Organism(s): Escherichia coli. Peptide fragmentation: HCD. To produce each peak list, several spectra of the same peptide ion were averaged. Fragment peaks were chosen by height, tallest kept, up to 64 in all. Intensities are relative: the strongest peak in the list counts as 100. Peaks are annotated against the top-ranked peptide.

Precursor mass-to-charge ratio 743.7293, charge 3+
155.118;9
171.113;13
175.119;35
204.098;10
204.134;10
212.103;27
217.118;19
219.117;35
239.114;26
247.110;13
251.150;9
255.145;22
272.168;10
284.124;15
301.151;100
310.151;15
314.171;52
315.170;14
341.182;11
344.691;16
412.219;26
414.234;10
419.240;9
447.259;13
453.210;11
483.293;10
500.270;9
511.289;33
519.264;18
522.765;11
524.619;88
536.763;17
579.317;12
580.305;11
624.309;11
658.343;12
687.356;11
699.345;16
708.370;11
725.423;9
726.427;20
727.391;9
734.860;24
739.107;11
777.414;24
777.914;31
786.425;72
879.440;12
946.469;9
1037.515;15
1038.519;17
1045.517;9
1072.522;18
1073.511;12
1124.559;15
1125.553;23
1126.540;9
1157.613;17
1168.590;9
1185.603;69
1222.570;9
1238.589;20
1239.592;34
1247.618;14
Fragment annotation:
171.113,b2
175.119,y1
284.124,int. ADP
341.182,b4-18
344.691,y5^2
419.240,int. AIPH
519.264,y8^2
658.343,b7
777.414,y13-18^2
777.914,y13-17^2
786.425,y13^2
1037.515,y8
1038.519,y8+i
Candidates:
- VATSLADPRPAIPHDEVERR - 90%
Chemical formula: C95H157N31O31
Calculated mass: 2228.1662 Da
Explained intensity: 22%